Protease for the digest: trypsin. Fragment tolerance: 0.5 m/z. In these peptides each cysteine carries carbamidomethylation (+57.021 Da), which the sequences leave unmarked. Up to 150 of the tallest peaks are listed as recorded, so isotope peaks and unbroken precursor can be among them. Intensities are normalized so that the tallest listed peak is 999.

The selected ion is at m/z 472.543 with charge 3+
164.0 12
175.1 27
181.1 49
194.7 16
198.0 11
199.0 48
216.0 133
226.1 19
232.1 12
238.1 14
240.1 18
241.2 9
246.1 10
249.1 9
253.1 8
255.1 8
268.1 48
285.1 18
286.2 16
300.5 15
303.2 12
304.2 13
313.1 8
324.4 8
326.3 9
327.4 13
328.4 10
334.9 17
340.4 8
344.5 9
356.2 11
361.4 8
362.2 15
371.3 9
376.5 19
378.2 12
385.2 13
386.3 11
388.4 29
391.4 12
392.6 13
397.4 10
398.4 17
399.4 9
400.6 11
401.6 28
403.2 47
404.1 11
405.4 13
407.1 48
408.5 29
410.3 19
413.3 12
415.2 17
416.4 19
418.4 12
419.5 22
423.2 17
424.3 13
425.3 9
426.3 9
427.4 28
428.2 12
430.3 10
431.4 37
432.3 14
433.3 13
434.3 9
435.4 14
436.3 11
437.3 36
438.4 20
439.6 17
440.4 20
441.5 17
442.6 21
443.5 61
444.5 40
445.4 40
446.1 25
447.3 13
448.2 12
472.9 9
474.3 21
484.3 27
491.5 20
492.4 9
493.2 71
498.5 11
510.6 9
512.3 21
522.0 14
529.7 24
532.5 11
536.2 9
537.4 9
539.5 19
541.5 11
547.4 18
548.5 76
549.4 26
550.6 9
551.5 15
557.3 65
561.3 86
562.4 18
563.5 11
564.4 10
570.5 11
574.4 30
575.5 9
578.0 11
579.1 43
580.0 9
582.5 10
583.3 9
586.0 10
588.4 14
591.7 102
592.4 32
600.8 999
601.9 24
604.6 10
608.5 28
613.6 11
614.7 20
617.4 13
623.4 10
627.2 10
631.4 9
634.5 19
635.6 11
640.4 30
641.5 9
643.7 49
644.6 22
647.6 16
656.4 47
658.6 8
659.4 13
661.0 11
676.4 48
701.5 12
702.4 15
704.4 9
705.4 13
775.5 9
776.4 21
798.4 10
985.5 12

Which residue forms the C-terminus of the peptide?
Arginine, R.

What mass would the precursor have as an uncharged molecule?
M = (m/z − 1.00728) × 3 = 1414.607 Da.

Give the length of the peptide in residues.
13 amino acid residues.

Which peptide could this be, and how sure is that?
SQSQGDHDSAVER
Probability correct: 0.99

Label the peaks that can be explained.
600.8	y11++
216.0	b2
591.7	y11-H2O++
561.3	y5
493.2	y9++
199.0	b2-NH3
676.4	y6
403.2	y3
175.1	y1
562.4	y5 isotope
404.1	y3 isotope

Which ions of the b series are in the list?
b2.

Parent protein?
NHS-like protein 1 (Nhsl1, Q8CAF4, Mus musculus), residues 1138 to 1150 (shared; other genes: 1).

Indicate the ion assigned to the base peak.
You are looking at y11++ at m/z 600.8, which corresponds to the last 11 residues (SQGDHDSAVER), charge 2+.